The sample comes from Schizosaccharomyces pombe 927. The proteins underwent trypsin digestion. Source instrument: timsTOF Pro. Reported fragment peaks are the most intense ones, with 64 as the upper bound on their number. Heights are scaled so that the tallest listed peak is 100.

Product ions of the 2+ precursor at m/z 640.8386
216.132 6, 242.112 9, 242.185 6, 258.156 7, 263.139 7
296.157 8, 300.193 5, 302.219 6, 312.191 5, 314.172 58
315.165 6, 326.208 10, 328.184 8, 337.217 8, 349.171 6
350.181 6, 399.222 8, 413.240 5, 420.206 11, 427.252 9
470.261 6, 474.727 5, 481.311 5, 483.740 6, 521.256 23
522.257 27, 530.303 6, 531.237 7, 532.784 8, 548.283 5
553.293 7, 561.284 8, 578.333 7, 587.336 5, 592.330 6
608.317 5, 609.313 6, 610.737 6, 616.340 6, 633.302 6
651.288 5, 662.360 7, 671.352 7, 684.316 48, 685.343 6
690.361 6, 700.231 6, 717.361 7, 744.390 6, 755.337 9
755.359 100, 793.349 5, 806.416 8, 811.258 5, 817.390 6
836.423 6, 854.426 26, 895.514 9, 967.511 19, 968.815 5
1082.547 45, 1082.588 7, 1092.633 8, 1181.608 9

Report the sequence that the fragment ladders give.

With a charge of 2+, the precursor at m/z 640.8386 amounts to 1279.663 Da as a neutral molecule.

For the y series, read from the C-terminus and start from water plus a proton (19.018):
y(n) 349.171: +330.153 = an unread stretch
y(n) 420.206: +71.035 = A
y(n) 521.256: +101.050 = T
y(n) 684.316: +163.060 = Y
y(n) 755.359: +71.043 = A
y(n) 854.426: +99.067 = V
y(n) 967.511: +113.085 = L/I
y(n) 1082.547: +115.036 = D
y(n) 1181.608: +99.061 = V
Gap from the last y ion to MH+: 99.06 = V

b ions read from the N-terminal end; the starting point is a proton (1.007):
b(n) 314.172: +313.165 = an unread stretch
b(n) 427.252: +113.080 = L/I

Partial sequence: VVDLVAYTA[330.153 Da]. L stands for leucine or isoleucine, which have the same mass.

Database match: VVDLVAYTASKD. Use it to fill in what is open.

Gap 330.153 -> SKD (330.154)
Peptide mass: 1279.666 Da (calculated).

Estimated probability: 0.99
Peak annotations: 349.171 (y3) | 420.206 (y4) | 521.256 (y5) | 684.316 (y6) | 755.359 (y7) | 854.426 (y8) | 967.511 (y9) | 1082.547 (y10) | 1181.608 (y11) | 314.172 (b3) | 427.252 (b4) | 836.423 (y8-H2O) | 296.157 (b3-H2O) | 399.222 (internal DLVA)